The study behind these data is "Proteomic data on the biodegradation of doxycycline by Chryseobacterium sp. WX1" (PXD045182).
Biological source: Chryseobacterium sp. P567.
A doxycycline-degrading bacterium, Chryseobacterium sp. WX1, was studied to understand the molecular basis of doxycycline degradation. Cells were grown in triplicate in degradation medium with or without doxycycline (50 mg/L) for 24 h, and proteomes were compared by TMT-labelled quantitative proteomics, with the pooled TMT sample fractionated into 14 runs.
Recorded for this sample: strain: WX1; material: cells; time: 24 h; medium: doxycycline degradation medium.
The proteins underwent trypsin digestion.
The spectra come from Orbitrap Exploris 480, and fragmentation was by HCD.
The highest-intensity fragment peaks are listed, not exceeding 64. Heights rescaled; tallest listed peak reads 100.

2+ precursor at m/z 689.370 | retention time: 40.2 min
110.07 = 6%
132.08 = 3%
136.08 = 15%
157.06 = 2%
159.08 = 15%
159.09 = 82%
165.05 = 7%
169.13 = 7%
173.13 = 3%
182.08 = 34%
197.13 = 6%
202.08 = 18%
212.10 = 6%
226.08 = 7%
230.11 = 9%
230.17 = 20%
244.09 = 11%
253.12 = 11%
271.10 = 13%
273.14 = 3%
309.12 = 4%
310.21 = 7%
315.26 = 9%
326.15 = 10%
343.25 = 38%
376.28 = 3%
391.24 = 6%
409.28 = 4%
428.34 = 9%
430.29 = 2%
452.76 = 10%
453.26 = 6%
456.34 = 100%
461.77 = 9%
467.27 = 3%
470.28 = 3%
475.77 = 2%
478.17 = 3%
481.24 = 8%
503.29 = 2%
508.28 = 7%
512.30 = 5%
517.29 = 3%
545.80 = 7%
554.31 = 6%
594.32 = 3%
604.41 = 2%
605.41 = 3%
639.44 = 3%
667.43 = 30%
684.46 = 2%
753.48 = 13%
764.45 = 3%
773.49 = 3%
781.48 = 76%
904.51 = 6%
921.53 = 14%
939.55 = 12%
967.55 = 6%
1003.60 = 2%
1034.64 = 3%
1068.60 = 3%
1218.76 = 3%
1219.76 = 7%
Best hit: (tmt)-LIPNNWTGAY 0.99
Formula: C62[13C]4H97N14[15N]O17 | Share of listed intensity explained: 68% | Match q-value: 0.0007 | Observed mass: 1376.725 Da | Termini: one end was not made by the enzyme
Peak identities:
456.34 b2
159.09 W immonium
781.48 b5
343.25 b1
182.08 y1
667.43 b4
230.17 cleaved tag
159.08 int(TG)
136.08 Y immonium
753.48 a5
939.55 a6
253.12 y2
326.15 int(PNN)
315.26 a1
428.34 a2
230.11 int(TGA)
212.10 int(PN)
967.55 b6
764.45 b5-NH3
639.44 a4
1068.60 b7